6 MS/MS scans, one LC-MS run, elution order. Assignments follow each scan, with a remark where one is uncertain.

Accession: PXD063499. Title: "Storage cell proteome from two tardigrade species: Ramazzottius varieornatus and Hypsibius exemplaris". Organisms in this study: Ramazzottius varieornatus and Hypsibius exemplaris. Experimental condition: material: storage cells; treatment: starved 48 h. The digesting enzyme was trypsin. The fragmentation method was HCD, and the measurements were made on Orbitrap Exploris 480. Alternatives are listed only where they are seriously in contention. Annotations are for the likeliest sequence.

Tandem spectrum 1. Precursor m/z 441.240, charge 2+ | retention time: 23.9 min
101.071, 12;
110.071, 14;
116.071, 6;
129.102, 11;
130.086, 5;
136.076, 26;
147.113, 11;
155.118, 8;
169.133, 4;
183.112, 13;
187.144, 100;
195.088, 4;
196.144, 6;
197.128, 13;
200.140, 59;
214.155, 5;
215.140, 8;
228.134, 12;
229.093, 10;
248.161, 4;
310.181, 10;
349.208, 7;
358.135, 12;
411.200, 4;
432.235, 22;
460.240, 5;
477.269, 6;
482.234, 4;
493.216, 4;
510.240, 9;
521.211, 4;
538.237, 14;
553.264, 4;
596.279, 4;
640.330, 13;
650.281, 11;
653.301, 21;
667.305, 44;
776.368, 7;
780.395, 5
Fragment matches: y1+ +K 147.11, y2+ +T 248.16, y3+ +T 349.21, y4+ +Q 477.27, y5+ +Y 640.33, y1-H2O+ 129.10, y1-NH3+ 130.09, y4-NH3+ 460.24, a1+ 101.07, a2+ 214.16, precursor-H2O++ 432.24, Y immonium 136.08
What it could be:
1. QLYQTTK - 90%
Modifications: none; Bond coverage: 5 of 6

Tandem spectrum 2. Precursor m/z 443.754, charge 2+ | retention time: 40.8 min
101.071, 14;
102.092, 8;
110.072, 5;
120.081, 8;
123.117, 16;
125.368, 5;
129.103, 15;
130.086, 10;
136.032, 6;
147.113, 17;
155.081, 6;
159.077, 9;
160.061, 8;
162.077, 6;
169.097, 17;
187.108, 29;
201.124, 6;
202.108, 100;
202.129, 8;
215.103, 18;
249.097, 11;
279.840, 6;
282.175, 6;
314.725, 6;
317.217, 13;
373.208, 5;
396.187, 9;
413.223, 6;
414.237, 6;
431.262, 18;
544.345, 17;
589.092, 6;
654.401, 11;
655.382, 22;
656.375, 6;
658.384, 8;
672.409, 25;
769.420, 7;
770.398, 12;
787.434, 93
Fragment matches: y1+ +K 147.11, y3+ +GL 317.22, y4+ +N 431.26, y5+ +L 544.35, y6+ +Q 672.41, y7+ +D 787.43, b2+ +VD 215.10, y1-H2O+ 129.10, y1-NH3+ 130.09, y4-NH3+ 414.24, y6-NH3+ 655.38, y7-H2O+ 769.42, y7-NH3+ 770.40, a2+ 187.11, Q immonium 101.07
What it could be:
1. VDQLNGLK - 98%
Modifications: none; Bond coverage: 6 of 7

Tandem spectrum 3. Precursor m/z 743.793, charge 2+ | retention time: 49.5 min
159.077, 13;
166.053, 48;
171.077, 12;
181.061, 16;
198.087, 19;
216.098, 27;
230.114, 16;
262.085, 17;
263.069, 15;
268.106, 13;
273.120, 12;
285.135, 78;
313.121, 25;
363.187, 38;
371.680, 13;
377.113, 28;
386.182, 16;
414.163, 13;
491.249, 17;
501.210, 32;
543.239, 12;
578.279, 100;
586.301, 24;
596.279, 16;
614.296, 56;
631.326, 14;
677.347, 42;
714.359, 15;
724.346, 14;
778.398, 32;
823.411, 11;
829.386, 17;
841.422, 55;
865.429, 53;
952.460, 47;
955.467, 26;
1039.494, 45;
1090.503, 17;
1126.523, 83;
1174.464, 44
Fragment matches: y1+ +M[Oxidation] 166.05, y2+ +F 313.12, b5+ 586.30, b6+ +Q 714.36, b7+ +D 829.39, b10+ +DDD 1174.46
What it could be:
1. SNRDIQDDDDFM[Oxidation] - 80%

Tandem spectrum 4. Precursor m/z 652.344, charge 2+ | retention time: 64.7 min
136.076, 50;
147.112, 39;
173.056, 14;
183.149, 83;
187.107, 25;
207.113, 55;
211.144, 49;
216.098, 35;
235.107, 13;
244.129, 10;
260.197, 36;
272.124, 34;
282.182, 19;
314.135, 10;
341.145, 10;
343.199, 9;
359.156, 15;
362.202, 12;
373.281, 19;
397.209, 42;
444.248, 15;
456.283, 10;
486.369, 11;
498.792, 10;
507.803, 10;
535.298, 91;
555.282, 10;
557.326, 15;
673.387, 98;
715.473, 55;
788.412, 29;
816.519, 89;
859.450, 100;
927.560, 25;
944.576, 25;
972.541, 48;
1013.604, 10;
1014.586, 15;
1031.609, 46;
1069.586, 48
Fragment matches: y1+ +K 147.11, y3+ +TN 362.20, y6+ +PTL 673.39, y7+ +D 788.41, y8+ +A 859.45, y9+ +L 972.54, y10+ +P 1069.59, y10++ 535.30, b2+ +AY 235.11, y2-NH3+ 244.13, a2+ 207.11, internal PL-CO 183.15, internal PL 211.14, internal TN 216.10, internal PLA 282.18, internal DPT 314.14, internal PLAD 397.21, Y immonium 136.08
What it could be:
1. AYPLADPTLTNK - 90%
Modifications: none; Bond coverage: 7 of 11

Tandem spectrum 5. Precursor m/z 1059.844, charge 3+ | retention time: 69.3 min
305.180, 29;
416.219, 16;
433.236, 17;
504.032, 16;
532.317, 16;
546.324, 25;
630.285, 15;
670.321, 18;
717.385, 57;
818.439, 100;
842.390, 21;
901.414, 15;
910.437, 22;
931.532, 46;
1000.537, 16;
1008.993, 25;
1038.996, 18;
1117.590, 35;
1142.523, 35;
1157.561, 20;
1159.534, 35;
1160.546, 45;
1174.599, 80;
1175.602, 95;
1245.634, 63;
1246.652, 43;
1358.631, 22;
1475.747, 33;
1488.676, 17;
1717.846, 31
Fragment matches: none made
What it could be: unknown

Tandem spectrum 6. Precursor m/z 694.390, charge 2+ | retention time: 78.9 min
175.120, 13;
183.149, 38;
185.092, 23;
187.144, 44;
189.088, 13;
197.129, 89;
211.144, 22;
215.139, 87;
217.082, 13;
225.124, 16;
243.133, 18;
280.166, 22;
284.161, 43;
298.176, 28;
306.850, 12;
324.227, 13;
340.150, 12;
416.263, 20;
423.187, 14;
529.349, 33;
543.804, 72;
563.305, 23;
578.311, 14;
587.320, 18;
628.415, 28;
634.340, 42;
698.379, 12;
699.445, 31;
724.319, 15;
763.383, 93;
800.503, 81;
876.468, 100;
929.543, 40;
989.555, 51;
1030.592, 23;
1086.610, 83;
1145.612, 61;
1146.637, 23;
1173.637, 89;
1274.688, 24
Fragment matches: y5+ 563.31, y6+ +A 634.34, y7+ +E 763.38, y8+ +L 876.47, y9+ +L 989.56, y10+ +P 1086.61, y10++ 543.80, y11+ +S 1173.64, y11++ 587.32, y12+ +T 1274.69, b2+ +IT 215.14, y11-H2O++ 578.31, b2-H2O+ 197.13, b3-H2O+ 284.16, a2+ 187.14, internal PL-CO 183.15, internal SP 185.09, internal TS 189.09, internal PL 211.14, internal LE-H2O 225.12, internal LE 243.13, internal SPL-H2O 280.17, internal SPL 298.18, internal PLL 324.23
What it could be:
1. ITSPLLEASSIEK - 99%
Modifications: none; Bond coverage: 8 of 12